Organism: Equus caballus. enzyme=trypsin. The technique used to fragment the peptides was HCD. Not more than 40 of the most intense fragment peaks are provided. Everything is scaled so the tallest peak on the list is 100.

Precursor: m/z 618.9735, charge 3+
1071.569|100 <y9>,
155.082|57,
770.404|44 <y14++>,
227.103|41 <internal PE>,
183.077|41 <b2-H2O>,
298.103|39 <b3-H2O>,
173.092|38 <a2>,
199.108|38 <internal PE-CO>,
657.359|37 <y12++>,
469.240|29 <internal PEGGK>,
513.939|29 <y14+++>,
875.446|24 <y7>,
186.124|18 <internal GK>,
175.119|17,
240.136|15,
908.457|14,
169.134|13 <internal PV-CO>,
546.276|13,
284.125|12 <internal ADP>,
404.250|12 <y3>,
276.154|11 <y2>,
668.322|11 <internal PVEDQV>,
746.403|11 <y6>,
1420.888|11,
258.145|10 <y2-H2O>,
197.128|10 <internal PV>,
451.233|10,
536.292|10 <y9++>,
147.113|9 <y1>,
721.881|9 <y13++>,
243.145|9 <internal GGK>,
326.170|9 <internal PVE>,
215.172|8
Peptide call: EADPEGGKPVEDQVKEK
Conf.: confident
Elemental formula: C78H127N21O31; Theoretical neutral mass: 1853.9007 Da; Backbone bonds with an ion: 9 of 16; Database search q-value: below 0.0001; From protein: Calpastatin (CAST, A0A3Q2LD09); Residues: 514-530; Organism: Equus caballus; Precursor neutral mass: 1853.899 Da; Residues whose order the peaks leave open: E1-D3, G6-K8, P9-V10, D12-V14